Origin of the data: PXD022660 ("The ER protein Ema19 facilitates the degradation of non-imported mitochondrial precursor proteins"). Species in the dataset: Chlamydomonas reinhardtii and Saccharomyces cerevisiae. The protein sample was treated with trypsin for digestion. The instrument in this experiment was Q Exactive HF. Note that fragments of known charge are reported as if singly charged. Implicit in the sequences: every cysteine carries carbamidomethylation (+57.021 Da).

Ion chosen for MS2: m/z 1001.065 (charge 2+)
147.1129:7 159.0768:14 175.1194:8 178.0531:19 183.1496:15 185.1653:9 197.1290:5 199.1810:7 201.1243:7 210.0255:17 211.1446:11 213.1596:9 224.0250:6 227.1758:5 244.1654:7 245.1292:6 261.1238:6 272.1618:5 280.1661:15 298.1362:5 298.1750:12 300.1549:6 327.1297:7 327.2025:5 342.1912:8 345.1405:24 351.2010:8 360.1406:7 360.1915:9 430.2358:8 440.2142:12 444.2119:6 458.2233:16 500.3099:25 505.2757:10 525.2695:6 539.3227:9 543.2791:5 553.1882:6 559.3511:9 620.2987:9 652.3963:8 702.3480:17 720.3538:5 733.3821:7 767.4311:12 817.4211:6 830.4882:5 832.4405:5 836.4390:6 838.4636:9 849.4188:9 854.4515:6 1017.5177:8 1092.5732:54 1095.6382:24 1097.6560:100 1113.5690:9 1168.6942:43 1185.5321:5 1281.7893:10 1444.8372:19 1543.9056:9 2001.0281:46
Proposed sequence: no confident match